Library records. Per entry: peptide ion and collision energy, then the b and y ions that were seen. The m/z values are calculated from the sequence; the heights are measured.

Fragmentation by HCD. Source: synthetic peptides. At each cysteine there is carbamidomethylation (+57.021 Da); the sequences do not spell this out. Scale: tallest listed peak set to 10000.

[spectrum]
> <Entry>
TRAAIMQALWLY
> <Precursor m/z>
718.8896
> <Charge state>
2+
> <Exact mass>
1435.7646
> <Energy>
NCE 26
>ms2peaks
1255.698(600) "b11"
1142.614(7700) "b10"
956.535(10000) "b9"
924.465(100) "y7"
843.451(2500) "b8"
772.413(900) "b7"
644.355(600) "b6"
628.353(2700) "b11^2"
594.329(200) "y4"
571.811(6602) "b10^2"
513.314(800) "b5"
481.245(1200) "y3"
478.771(2400) "b9^2"
422.229(2000) "b8^2"
400.230(100) "b4"
386.710(300) "b7^2"
295.165(4199) "y2"
182.081(1000) "y1"

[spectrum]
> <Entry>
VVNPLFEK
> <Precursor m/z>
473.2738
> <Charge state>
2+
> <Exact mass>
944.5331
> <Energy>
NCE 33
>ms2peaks
846.472(2500) "y7"
747.404(10000) "y6"
633.361(8799) "y5"
536.308(1300) "y4"
423.224(4500) "y3"
374.205(200) "y6^2"
317.184(1100) "y5^2"
313.187(800) "b3"
276.155(900) "y2"
199.144(5098) "b2"
147.113(800) "y1"

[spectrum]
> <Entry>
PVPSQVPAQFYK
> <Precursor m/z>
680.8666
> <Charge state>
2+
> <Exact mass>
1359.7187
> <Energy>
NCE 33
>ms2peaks
1164.605(2800) "y10"
1067.552(1700) "y9"
980.520(700) "y8"
852.461(1700) "y7"
753.393(10000) "y6"
656.340(300) "y5"
632.340(200) "y11^2"
608.340(100) "b6"
585.303(500) "y4"
582.806(2800) "y10^2"
509.272(200) "b5"
457.245(800) "y3"
377.200(300) "y6^2"
310.176(600) "y2"
197.128(2200) "b2"
147.113(500) "y1"